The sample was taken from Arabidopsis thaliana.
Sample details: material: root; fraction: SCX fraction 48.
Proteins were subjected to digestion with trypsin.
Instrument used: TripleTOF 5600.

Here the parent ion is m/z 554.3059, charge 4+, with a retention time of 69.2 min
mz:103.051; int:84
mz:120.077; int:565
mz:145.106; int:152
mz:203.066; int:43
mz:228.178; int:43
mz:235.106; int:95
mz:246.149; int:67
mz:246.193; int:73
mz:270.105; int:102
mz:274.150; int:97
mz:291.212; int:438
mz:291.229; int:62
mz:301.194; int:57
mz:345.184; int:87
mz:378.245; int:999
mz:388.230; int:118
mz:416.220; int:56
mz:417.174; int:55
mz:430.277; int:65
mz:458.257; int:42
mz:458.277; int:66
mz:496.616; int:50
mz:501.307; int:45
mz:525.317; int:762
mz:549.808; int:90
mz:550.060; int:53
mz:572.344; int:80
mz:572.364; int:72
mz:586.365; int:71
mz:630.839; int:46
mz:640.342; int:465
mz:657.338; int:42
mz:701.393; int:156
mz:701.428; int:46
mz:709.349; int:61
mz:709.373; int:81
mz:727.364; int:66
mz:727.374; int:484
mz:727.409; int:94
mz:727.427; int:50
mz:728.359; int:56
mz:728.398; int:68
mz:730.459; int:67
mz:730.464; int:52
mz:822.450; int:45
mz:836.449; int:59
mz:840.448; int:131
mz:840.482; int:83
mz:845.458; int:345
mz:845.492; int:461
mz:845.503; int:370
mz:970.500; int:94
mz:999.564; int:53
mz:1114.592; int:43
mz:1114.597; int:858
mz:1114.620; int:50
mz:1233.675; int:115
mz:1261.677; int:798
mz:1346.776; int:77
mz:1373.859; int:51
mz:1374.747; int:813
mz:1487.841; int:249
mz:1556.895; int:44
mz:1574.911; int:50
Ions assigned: 291.212 y1 +K[+144.1021], 378.245 y2 +S, 525.317 y3 +F, 640.342 y4 +D, 727.374 y5 +S, 840.448 y6 +L, 274.150 b1 +[+144.1021]-E, 345.184 b2 +A, 458.277 b3 +L, 730.464 b4 +K[+144.1021], 845.492 b5 +D, 999.564 b7 +PG, 1114.597 b8 +D, 1261.677 b9 +F, 1374.747 b10 +L, 1487.841 b11 +L, 845.458 b13²⁺ +SD, 709.373 y5-H2O, 822.450 y6-H2O, 836.449 b13-H2O²⁺, 430.277 a3, 1233.675 a9, 549.808 precursor-H2O⁴⁺, 550.060 precursor-NH3⁴⁺, 203.066 SD internal, 235.106 FS internal, 270.105 DPG internal, 388.230 K[+144.1021]D internal, 417.174 PGDF internal
Top hit: [+144.1021]-EALK[+144.1021]DPGDFLLSDFSK[+144.1021]
Certainty: 99%
Molecular formula: C93[13C]9H160N21[15N]3O30
Precursor error: -0.0 ppm
Share of listed intensity explained: 72%
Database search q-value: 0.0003
Order not fixed by the main ion series: P6-G7